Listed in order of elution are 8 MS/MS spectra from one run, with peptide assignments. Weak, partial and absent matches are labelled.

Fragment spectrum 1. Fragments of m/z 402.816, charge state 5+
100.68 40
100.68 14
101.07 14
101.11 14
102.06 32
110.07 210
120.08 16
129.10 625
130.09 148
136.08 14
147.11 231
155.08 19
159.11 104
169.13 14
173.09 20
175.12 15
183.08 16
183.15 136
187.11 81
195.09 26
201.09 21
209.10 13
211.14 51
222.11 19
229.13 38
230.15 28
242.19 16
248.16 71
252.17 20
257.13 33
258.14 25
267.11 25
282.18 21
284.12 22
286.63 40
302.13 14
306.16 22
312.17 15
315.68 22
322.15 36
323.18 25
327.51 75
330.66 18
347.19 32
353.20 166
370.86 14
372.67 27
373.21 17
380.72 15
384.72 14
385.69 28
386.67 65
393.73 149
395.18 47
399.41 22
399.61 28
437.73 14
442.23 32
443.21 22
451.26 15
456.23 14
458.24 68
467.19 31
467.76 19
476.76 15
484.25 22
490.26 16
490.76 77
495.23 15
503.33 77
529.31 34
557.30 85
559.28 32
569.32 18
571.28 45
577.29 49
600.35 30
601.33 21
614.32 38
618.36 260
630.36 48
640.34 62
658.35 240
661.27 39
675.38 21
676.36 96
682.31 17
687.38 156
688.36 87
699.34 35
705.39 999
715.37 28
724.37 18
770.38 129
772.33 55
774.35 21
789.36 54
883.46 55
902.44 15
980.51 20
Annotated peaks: -
Putative peptide: none found

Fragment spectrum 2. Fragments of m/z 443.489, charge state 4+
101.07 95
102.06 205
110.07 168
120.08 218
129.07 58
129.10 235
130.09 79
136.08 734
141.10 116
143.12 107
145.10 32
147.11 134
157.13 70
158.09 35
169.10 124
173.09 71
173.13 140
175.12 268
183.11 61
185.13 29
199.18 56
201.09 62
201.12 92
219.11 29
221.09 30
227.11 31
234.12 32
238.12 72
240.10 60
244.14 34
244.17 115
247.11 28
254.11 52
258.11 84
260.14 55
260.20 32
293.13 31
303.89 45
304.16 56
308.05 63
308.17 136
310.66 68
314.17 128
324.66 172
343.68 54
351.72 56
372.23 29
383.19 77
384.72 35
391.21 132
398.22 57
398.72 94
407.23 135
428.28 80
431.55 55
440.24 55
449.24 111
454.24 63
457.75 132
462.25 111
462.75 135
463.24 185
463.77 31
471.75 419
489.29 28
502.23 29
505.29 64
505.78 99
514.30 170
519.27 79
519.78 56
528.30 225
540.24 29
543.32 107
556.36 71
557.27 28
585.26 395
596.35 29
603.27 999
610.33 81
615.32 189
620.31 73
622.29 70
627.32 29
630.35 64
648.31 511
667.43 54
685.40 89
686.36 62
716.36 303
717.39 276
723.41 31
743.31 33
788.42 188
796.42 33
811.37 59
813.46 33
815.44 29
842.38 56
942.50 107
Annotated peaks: y1 = 175.12, y2 = 304.16, y5 = 603.27, y6 = 716.36, b2 = 244.14, b3 = 372.23, b5 = 556.36, b6 = 685.40, b7 = 813.46, b7 2+ = 407.23, b8 = 942.50, b8 2+ = 471.75, b9 2+ = 528.30, y1-NH3 = 158.09, y5-H2O = 585.26, y5-H2O 2+ = 293.13, b2-NH3 = 227.11, b7-NH3 = 796.42, b7-H2O 2+ = 398.22, b7-NH3 2+ = 398.72, b8-H2O 2+ = 462.75, b8-NH3 2+ = 463.24, b9-NH3 2+ = 519.78, Q immonium = 101.07, E immonium = 102.06
Putative peptide: SRKLAEQELIET(-18.01)SER (prob. 50%); SRKLAEQELIETS(-18.01)ER (prob. 25%); SRKLAEQELIE(-18.01)TSER (prob. 10%)
Too few site-determining ions to place the modification firmly.

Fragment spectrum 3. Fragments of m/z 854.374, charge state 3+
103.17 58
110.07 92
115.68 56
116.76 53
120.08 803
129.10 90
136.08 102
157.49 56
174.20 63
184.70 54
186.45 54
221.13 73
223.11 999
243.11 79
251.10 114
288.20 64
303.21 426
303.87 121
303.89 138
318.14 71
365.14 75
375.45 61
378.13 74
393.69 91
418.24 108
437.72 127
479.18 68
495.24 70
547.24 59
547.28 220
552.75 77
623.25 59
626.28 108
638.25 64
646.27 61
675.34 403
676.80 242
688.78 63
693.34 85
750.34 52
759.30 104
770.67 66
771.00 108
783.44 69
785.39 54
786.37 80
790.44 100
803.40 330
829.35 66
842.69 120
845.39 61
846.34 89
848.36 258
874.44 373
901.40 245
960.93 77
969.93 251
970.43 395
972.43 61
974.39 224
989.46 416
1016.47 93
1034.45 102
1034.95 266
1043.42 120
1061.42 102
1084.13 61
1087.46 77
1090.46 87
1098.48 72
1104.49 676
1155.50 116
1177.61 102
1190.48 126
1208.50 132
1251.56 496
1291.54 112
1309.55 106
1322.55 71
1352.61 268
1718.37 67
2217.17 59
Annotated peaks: y2 = 303.21, y3 = 418.24, y4 = 547.28, y5 = 675.34, y6 = 803.40, y7 = 874.44, y7 2+ = 437.72, y8 = 989.46, y8 2+ = 495.24, y9 = 1104.49, y9 2+ = 552.75, y10 = 1251.56, y10 2+ = 626.28, y11 = 1352.61, y11 2+ = 676.80, y12 2+ = 750.34, y15 2+ = 901.40, y16 2+ = 969.93, y17 2+ = 1034.45, y18 2+ = 1098.48, y19 2+ = 1155.50, y19 3+ = 770.67, b2 = 251.10, b3 = 365.14, b6 = 759.30, b7 = 846.34, b8 = 974.39, b9 = 1061.42, b10 = 1208.50, b11 = 1309.55, y1-H2O = 129.10, y6-H2O = 785.39, y6-NH3 = 786.37, y6-NH3 2+ = 393.69, y8-NH3 = 972.43, y9-NH3 = 1087.46, y16-H2O 2+ = 960.93, b9-H2O = 1043.42, b10-H2O = 1190.48, b11-H2O = 1291.54, b11-H2O 2+ = 646.27, a2 = 223.11, precursor-NH3 3+ = 848.36, internal-NQ = 243.11, internal-FDD = 378.13, internal-TFDD = 479.18, H immonium = 110.07, F immonium = 120.08, Y immonium = 136.08, y19 3+ isotope = 771.00, y16 2+ isotope = 970.43, y17 2+ isotope = 1034.95
Putative peptide: SYNQEHSQSFTFDDAQQEDRK selected as M+1 (prob. 99%)
PTMs: none | From protein: Chaperone Ric-8A (RIC8A, Q9NPQ8) | Protein positions: 24-44 | Order not shown by the fragments: S1-Y2, R20-K21

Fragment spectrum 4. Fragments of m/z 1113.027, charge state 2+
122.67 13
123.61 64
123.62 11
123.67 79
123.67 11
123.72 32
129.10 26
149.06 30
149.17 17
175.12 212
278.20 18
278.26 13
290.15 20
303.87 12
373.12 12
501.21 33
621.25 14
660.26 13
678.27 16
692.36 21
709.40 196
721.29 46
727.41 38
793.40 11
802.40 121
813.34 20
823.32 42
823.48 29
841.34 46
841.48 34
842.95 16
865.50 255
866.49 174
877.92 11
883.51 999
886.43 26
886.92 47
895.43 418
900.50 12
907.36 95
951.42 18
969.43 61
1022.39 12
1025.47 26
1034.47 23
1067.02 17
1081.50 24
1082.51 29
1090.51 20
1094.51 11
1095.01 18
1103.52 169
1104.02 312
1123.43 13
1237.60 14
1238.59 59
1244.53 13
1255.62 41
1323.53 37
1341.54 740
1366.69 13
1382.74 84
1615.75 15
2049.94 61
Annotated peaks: y1 = 175.12, y2 = 290.15, y7 = 883.51, y10 = 1255.62, y11 2+ = 692.36, y13 2+ = 802.40, y15 2+ = 895.43, b6 = 621.25, b7 = 678.27, b8 = 841.34, b9 = 969.43, b12 = 1341.54, b18 = 2049.94, b18 2+ = 1025.47, y7-H2O = 865.50, y10-H2O = 1237.60, y10-NH3 = 1238.59, y11-NH3 = 1366.69, y13-H2O 2+ = 793.40, y15-H2O 2+ = 886.43, y15-NH3 2+ = 886.92, b7-H2O = 660.26, b8-H2O = 823.32, b9-H2O = 951.42, b12-H2O = 1323.53, a8 = 813.34, precursor-H2O 2+ = 1103.52, precursor-NH3 2+ = 1104.02, internal-PC(+57.02)D = 373.12, internal-KPC(+57.02)D = 501.21, internal-PQVIRD = 709.40
Putative peptide: FATDGEGYKPC(+57.02)DPQVIRDR selected as M+1 (prob. 90%)
PTMs: carbamidomethylation on C11 | From protein: Spectrin beta chain, non-erythrocytic 1 (SPTBN1, Q01082) | Protein positions: 594-612 | Order not shown by the fragments: F1-D4, G5-E6, P10-D12, P13-R17

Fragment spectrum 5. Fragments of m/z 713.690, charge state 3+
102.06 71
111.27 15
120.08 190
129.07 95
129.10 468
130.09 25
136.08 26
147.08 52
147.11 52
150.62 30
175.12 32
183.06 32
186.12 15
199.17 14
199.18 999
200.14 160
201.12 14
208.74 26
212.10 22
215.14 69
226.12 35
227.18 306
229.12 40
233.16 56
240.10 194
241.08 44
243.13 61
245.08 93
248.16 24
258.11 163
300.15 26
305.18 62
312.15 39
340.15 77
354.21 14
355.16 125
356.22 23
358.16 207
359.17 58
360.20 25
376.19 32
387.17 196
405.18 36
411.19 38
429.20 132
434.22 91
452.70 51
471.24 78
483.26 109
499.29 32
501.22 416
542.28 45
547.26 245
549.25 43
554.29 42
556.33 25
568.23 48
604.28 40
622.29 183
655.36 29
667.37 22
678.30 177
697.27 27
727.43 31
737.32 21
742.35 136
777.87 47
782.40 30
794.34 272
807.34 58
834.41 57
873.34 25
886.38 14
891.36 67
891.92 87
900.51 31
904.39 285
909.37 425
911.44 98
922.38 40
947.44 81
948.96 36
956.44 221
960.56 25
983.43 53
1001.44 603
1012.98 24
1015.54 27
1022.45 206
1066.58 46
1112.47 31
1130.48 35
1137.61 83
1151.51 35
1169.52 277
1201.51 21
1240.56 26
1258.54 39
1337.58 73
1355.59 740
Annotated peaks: y1 = 147.11, y2 = 248.16, y3 = 305.18, y4 = 434.22, y5 = 549.25, y6 = 678.30, y7 = 807.34, y8 = 904.39, y8 2+ = 452.70, y9 = 1001.44, y9 2+ = 501.22, y10 = 1130.48, y12 = 1258.54, y13 = 1355.59, y14 2+ = 742.35, y15 2+ = 777.87, y16 2+ = 834.41, y17 2+ = 891.92, y18 2+ = 956.44, y19 2+ = 1012.98, b2 = 227.18, b3 = 356.22, b4 = 471.24, b6 = 655.36, b11 = 1137.61, y1-H2O = 129.10, y1-NH3 = 130.09, y8-H2O = 886.38, y9-H2O = 983.43, y10-H2O = 1112.47, y13-H2O = 1337.58, y18-H2O 2+ = 947.44, a2 = 199.18, internal-GA = 129.07, internal-AK = 200.14, internal-DL-CO = 201.12, internal-IE-CO = 215.14, internal-PGA = 226.12, internal-DL = 229.12, internal-GAE-H2O = 240.10, internal-IE = 243.13, internal-ED = 245.08, internal-GAE = 258.11, internal-DLA = 300.15, internal-IED-H2O = 340.15, internal-AKPG = 354.21, internal-PGAE = 355.16, internal-IED = 358.16, internal-EDLA = 429.20, internal-PPEED = 568.23, internal-PPEEDE = 697.27, E immonium = 102.06
Putative peptide: LIEDLAKPGAEPPEEDEGTK selected as M+1 (prob. 99%)
PTMs: none | From protein: Ryanodine receptor 2 (RYR2, Q92736) | Protein positions: 3640-3659 | Order not shown by the fragments: G9-A10

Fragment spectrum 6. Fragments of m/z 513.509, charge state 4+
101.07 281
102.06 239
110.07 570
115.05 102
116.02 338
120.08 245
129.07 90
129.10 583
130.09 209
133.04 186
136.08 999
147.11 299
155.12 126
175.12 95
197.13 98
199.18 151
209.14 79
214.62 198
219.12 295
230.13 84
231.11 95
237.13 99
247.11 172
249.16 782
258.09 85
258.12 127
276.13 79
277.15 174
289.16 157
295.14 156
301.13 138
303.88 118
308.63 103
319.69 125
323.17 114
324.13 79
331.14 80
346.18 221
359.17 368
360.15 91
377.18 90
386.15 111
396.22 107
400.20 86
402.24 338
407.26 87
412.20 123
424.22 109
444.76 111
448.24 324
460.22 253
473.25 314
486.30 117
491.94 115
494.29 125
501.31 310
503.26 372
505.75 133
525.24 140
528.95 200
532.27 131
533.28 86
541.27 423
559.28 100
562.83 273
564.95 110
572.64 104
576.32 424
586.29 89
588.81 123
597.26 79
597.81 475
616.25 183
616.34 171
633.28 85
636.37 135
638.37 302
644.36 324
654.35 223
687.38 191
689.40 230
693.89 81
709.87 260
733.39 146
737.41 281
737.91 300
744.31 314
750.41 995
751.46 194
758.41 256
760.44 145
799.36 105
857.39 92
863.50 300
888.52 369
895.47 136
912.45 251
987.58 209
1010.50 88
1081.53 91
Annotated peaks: -
Putative peptide: not identified

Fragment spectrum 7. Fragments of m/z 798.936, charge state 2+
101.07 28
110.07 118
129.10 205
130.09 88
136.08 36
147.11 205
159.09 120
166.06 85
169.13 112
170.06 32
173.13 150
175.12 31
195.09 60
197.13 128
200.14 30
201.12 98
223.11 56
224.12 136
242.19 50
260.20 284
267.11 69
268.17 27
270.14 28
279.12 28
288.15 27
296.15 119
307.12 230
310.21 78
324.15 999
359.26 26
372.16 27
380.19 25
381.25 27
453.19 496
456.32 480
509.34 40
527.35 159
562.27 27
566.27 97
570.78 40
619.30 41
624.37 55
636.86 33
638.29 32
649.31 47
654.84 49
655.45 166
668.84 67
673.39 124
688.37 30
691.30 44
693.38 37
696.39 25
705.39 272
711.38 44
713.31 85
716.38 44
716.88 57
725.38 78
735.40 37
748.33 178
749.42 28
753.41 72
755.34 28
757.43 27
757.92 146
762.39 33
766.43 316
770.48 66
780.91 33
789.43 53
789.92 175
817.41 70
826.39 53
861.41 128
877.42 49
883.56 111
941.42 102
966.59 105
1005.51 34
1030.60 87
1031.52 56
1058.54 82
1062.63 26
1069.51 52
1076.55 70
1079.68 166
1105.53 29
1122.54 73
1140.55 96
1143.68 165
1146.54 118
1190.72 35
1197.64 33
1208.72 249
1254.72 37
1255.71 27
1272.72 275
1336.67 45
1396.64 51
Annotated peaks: y1 = 147.11, y2 = 260.20, y3 = 359.26, y4 = 456.32, y5 = 527.35, y6 = 655.45, y7 = 770.48, y8 = 883.56, y9 = 1030.60, y10 = 1143.68, y11 = 1272.72, y11 2+ = 636.86, y12 2+ = 705.39, b2 = 324.15, b3 = 453.19, b4 = 566.27, b5 = 713.31, b6 = 826.39, b7 = 941.42, b8 = 1069.51, b9 = 1140.55, b9 2+ = 570.78, b10 2+ = 619.30, b11 = 1336.67, b11 2+ = 668.84, b12 2+ = 725.38, y1-H2O = 129.10, y1-NH3 = 130.09, y2-H2O = 242.19, y9-CH4SO = 966.59, y10-CH4SO = 1079.68, y11-CH4SO = 1208.72, y12-CH4SO 2+ = 673.39, y12-H2O 2+ = 696.39, b5-CH4SO = 649.31, b6-CH4SO = 762.39, b7-CH4SO = 877.42, b8-CH4SO = 1005.51, b9-CH4SO = 1076.55, b9-H2O = 1122.54, b12-H2O 2+ = 716.38, a2 = 296.15, precursor-CH4SO 2+ = 766.43, precursor-H2O 2+ = 789.43, precursor-NH3 2+ = 789.92, internal-PV-CO = 169.13, internal-PV = 197.13, internal-KA = 200.14, internal-HE = 267.11, internal-APV = 268.17, internal-PVL = 310.21, internal-HEL = 380.19, internal-APVL = 381.25, H immonium = 110.07, W immonium = 159.09, b12-H2O 2+ isotope = 716.88
Putative peptide: WHELM(+15.99)LDKAPVLK selected as M+1 (prob. 99%)
PTMs: oxidation on M5 | From protein: Acid ceramidase (ASAH1, Q13510) | Protein positions: 62-74 | Order not shown by the fragments: none

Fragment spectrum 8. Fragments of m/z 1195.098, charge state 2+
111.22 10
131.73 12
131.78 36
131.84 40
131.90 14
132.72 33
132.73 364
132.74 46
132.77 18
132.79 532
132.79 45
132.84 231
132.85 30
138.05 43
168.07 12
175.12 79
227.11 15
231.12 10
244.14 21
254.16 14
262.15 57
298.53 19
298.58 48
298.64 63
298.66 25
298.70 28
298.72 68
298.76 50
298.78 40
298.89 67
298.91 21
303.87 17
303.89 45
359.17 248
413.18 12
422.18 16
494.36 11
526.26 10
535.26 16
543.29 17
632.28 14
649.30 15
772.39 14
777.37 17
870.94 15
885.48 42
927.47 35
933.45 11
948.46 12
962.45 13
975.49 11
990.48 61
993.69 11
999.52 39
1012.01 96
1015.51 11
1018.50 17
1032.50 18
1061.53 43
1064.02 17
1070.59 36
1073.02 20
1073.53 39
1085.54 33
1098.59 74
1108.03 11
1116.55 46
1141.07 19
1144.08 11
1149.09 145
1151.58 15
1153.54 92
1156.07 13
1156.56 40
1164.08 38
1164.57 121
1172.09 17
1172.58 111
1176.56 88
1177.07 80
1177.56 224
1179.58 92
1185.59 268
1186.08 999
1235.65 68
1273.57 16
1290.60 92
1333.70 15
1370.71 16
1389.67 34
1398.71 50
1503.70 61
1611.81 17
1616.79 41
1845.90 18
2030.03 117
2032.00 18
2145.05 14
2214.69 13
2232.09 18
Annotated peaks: y1 = 175.12, y2 = 262.15, y3 = 422.18, y4 = 535.26, y5 = 649.30, y6 = 777.37, y8 = 933.45, y9 = 990.48, y10 = 1153.54, y11 = 1290.60, y12 = 1389.67, y13 = 1503.70, y14 = 1616.79, y16 = 1845.90, y18 = 2030.03, y18 2+ = 1015.51, y19 = 2145.05, y19 2+ = 1073.02, b2 = 244.14, b3 = 359.17, b5 = 543.29, b7 = 772.39, b8 = 885.48, b9 = 999.52, b10 = 1098.59, b11 = 1235.65, b12 = 1398.71, b15 = 1611.81, b17 2+ = 927.47, b19 2+ = 1064.02, y5-NH3 = 632.28, y11-NH3 = 1273.57, b2-NH3 = 227.11, b4-NH3 = 413.18, b5-NH3 = 526.26, b18-NH3 2+ = 975.49, a10 = 1070.59, a12 = 1370.71, precursor-H2O 2+ = 1185.59, precursor-NH3 2+ = 1186.08, y19 2+ isotope = 1073.53
Putative peptide: SRDALTQINVHYGGVQNLC(+57.02)SR selected as M+1 (prob. 99%)
PTMs: carbamidomethylation on C19 | From protein: Plasma membrane calcium-transporting ATPase 4 (ATP2B4, P23634) | Protein positions: 37-57 | Order not shown by the fragments: S1-R2, A4-L5, T6-Q7, G14-V15

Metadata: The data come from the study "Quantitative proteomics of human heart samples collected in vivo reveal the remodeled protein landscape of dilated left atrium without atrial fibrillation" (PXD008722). The sample originates from Homo sapiens. Experimental condition: material: right atrium biopsy; clinical group: mitral valve regurgitation; fraction: 4. The protease used was trypsin. Which instrument and fragmentation? Q Exactive and HCD.